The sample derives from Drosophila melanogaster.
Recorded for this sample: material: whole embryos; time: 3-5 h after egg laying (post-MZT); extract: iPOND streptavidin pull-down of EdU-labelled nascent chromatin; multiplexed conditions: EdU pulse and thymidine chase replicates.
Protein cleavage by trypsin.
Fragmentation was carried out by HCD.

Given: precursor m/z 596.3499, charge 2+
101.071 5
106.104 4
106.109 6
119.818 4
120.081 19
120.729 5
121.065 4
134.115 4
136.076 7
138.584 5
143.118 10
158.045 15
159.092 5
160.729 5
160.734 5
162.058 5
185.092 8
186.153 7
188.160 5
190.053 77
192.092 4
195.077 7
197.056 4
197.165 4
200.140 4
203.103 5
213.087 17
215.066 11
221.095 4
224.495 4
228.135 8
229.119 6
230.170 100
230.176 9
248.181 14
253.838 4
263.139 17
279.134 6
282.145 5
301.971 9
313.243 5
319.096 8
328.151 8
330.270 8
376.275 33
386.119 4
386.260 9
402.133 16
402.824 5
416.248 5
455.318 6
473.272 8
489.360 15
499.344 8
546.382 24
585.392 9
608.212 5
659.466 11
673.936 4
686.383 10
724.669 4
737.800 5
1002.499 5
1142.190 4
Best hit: [Acetyl]-M[Oxidation]ETLLGIK[TMT6plex]
Chance of being right: 0.85
Modified residues: acetylation on the N-terminus, oxidation on M1 and a TMT 6/10/11-plex tag on K8 | Error: +5.8 ppm | Intensity explained: 43% | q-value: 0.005
Labelled peaks: a1 162.06 | b1 190.05 | cleaved tag 230.17 | b2 319.10 | y1 376.28 | b3-H2O 402.13 | y2 489.36 | y3 546.38 | y4 659.47